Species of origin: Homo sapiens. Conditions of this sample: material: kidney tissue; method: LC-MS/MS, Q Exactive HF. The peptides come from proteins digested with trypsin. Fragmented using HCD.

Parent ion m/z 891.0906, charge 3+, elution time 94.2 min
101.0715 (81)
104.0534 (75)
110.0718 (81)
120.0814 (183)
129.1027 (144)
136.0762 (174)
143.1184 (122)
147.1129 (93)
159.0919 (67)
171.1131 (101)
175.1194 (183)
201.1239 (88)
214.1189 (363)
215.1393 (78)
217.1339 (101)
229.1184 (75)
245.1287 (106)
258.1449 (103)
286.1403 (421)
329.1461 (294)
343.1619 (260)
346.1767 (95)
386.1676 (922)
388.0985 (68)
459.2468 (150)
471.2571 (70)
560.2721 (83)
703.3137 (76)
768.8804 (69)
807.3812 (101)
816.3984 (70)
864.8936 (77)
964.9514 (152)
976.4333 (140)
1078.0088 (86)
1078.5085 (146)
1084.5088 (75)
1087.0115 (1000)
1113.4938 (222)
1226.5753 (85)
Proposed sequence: [+43.0058]-GLDGIPFTVDATSQIHC[+57.0215]IEDFHR (confidence 99%)
Modified residues: carbamylation on the N-terminus and carbamidomethylation on C17; Formula: C116H175N33O38S; Error: +0.1 ppm; Bond coverage: 14 of 22; From protein: Thyroid receptor-interacting protein 6 (TRIP6, Q15654); Species: Homo sapiens; Neutral mass: 2670.250 Da; Order not fixed by the main ion series: G1-L2, P6-F7, T8-V9, A11-Q14, E19-D20, F21-H22
Fragment ions: 101.0715 = immonium Q, 110.0718 = immonium H, 120.0814 = immonium F, 143.1184 = internal-GI-CO, 171.1131 = internal-GI, 175.1194 = y1, 201.1239 = internal-TV, 214.1189 = b2, 217.1339 = internal-PF-CO, 229.1184 = internal-LD, 245.1287 = internal-PF, 286.1403 = internal-LDG, 329.1461 = b3, 346.1767 = internal-PFT, 386.1676 = b4, 459.2468 = y3, 560.2721 = internal-PFTVD, 703.3137 = y5, 807.3812 = y13++, 816.3984 = y6, 864.8936 = y14++, 964.9514 = y16++, 976.4333 = y7, 1078.0088 = y18-H2O++, 1078.5085 = y18-NH3++, 1087.0115 = y18++, 1113.4938 = y8, 1226.5753 = y9